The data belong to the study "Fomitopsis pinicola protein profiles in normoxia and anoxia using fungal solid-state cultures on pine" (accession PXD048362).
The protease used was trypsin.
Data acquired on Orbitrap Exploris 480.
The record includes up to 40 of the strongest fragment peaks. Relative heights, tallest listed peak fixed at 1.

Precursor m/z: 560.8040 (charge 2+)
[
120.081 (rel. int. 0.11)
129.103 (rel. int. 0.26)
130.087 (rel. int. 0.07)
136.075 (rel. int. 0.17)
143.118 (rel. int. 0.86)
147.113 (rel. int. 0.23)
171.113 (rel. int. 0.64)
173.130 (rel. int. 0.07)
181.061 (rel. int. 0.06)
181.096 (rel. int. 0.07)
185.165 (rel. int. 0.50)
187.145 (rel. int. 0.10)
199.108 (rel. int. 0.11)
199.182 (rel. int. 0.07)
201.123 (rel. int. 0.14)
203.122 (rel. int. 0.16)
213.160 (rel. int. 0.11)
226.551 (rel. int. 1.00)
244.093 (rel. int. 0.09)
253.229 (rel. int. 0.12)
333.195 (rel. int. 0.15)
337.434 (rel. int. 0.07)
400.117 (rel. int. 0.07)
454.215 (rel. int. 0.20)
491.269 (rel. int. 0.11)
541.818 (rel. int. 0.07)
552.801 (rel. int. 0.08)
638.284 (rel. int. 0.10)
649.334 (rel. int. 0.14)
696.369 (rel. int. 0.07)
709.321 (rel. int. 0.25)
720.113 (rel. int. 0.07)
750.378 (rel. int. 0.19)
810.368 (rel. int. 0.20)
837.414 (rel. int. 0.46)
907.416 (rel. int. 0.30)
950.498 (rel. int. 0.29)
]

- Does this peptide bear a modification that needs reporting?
  Negative.

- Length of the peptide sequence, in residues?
  11 residues.

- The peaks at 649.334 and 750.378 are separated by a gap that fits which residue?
  Taking the difference yields 101.044, in agreement with threonine (T), residue mass 101.048.

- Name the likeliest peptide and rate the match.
  AVLSTSAGTWK
Match confidence: 99%
Could also be: none in contention

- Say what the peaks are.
  129.103 [y1-H2O], 130.087 [y1-NH3], 143.118 [a2], 147.113 [y1], 171.113 [b2], 173.130 [internal LS-CO], 185.165 [internal VL-CO], 201.123 [internal LS], 213.160 [internal VL], 333.195 [y2], 491.269 [y4], 649.334 [y6], 750.378 [y7], 837.414 [y8], 950.498 [y9]

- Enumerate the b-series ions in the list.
  b2.

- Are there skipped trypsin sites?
  Count: 0.

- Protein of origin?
  Aspergillopepsin (FOMPIDRAFT_1022551, S8FPQ4, Fomitopsis schrenkii), residues 67 to 77.